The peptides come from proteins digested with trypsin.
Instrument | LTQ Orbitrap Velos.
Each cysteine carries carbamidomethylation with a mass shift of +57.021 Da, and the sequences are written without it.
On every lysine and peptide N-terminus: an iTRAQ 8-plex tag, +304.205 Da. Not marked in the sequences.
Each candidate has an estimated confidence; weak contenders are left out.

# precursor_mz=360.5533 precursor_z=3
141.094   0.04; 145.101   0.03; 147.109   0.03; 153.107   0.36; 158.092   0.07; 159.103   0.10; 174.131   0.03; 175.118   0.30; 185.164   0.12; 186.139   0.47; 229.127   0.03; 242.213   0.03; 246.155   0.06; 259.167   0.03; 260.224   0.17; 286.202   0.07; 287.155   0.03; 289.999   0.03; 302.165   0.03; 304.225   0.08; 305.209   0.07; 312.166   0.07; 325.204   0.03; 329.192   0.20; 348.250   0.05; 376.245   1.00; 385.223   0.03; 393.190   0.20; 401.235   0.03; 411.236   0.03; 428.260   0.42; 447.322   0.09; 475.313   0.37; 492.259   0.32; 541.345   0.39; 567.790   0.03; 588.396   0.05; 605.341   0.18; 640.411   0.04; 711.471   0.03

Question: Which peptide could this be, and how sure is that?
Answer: AVLVM(ox)AR
Probability: 0.99

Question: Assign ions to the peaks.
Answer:
y1-NH3: 158.092
y1: 175.118
y2-NH3: 229.127
y2: 246.155
cleaved tag: 305.209
y3-CH4SO: 329.192
a1: 348.250
b1: 376.245
y3: 393.190
y4-CH4SO: 428.260
a2: 447.322
b2: 475.313
y4: 492.259
y5-CH4SO: 541.345
b3: 588.396
y5: 605.341
y6-CH4SO: 640.411

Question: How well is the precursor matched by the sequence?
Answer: -8.8 ppm, based on a calculated m/z of 360.5565.